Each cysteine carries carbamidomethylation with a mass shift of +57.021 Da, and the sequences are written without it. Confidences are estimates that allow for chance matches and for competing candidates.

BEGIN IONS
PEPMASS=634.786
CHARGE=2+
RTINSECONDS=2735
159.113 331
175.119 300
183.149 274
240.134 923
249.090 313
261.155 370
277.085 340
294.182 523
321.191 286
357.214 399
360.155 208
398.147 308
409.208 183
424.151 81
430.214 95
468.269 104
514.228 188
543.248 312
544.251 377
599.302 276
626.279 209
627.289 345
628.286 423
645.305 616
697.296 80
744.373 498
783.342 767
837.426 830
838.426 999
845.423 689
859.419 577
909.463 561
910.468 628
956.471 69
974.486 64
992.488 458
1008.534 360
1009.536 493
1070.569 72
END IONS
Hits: {"M(ox)EFTVNQNNR": 0.99}
Elemental formula: C51H81N17O19S; Matched intensity: 25%; Precursor neutral mass: 1267.557 Da; Order taken from the database: M1-E2, N6-N9
Assigned peaks:
- 845.423: y7
- 645.305: y5
- 744.373: y6
- 992.488: y8
- 277.085: b2
- 249.090: a2
- 175.119: y1
- 626.279: p-NH3^2
- 360.155: b3-CH4SO
- 424.151: b3
- 974.486: y8-H2O

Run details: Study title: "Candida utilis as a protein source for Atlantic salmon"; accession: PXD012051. The sample analysed here came from Salmo salar. Digestion: trypsin. Data were collected on Q Exactive.